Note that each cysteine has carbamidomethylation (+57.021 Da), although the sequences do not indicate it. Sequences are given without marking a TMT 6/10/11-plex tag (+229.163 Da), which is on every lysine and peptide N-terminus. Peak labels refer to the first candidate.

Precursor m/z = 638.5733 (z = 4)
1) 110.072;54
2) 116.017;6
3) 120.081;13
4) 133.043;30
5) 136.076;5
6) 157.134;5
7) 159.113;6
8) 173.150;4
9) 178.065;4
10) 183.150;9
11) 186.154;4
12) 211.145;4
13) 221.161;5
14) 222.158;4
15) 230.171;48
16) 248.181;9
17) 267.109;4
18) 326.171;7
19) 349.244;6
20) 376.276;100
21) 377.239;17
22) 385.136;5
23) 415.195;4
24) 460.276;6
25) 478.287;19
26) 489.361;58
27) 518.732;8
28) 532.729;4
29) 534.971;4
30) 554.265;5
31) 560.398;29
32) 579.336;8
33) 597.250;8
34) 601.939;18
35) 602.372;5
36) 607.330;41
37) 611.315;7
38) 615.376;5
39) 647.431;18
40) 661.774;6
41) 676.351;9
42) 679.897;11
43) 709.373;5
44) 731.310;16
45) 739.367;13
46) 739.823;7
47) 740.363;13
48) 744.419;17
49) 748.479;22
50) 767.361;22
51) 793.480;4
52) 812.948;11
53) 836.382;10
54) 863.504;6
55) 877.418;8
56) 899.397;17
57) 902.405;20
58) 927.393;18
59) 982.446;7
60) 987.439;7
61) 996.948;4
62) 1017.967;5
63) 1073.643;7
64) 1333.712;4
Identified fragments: y1 (376.276) | y2 (489.361) | imm H (110.072) | whole tag (230.171) | b3 (607.330) | imm C(cam) (133.043) | y3 (560.398) | b4 (767.361) | y5 (748.479) | b12^2 (902.405) | b2 (478.287) | b12^3 (601.939) | b5 (927.393) | y4 (647.431) | b1 (377.239) | y11^2 (744.419) | a5 (899.397) | b9-17^2 (731.310) | imm F (120.081) | a4 (739.367) | y10^2 (679.897) | y12^2 (812.948) | b11-17^2 (836.382) | internal PL-28 (183.150) | a3 (579.336) | b7^2 (597.250) | y8 (1073.643) | b14-18^2 (987.439) | internal PLN[Deamidated] (326.171) | b9^2 (739.823) | a1 (349.244) | b8^2 (661.774) | b2-18 (460.276) | y6 (863.504) | y9^2 (615.376) | b6^2 (532.729) | internal EER (415.195) | internal HE (267.109) | internal PL (211.145)
Peptide matches:
- FTECCHEERPLN[Deamidated]TSALK (confidence 99%)
Theoretical neutral mass: 2550.2612 Da
Source protein: Torsin-1B (Tor1b, Q9ER41)
Residues: 53-69
Organism: Mus musculus
Order taken from the database: P10-L11

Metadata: The origin of the sample is Mus musculus. Experimental condition: strain: C57BL/6J; material: pancreatic islets.